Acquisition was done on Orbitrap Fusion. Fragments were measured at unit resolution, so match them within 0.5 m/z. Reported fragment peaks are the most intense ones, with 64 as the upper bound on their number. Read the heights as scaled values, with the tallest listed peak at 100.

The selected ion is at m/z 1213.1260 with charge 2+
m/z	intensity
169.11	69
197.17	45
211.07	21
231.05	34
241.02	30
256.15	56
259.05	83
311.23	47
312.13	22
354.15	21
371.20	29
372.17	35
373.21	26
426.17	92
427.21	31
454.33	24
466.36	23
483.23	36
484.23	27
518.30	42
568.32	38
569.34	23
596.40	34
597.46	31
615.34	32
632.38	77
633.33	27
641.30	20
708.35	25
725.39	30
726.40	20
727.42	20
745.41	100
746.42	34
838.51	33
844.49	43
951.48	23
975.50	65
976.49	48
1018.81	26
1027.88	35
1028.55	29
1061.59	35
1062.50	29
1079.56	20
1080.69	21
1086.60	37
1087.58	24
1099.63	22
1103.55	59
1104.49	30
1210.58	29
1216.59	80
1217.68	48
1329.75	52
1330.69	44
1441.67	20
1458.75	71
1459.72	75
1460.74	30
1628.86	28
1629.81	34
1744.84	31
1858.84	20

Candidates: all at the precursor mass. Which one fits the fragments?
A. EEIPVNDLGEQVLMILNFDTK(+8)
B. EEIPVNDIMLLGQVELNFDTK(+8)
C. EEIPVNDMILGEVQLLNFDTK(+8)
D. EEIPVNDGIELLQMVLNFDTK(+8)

Answer: D (EEIPVNDGIELLQMVLNFDTK(+8)). Matches among the b and y ions: 12 for A, 10 for B, 10 for C and 16 for D.

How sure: 99%
Marked peaks: 231.05 is a2, 241.02 is b2-18, 256.15 is y2, 259.05 is b2, 354.15 is b3-18 or y3-17, 371.20 is y3, 372.17 is b3, 518.30 is y4, 568.32 is b5, 632.38 is y5, 633.33 is y5 M+1, 727.42 is y6-18, 745.41 is y6, 746.42 is y6 M+1, 844.49 is y7, 975.50 is y8, 976.49 is y8 M+1, 1027.88 is y18^2, 1079.56 is b10-17, 1103.55 is y9, 1104.49 is y9 M+1, 1216.59 is y10, 1217.68 is y10 M+1, 1329.75 is y11, 1330.69 is y11 M+1, 1441.67 is y12-17, 1458.75 is y12, 1459.72 is y12 M+1, 1628.86 is y14, 1629.81 is y14 M+1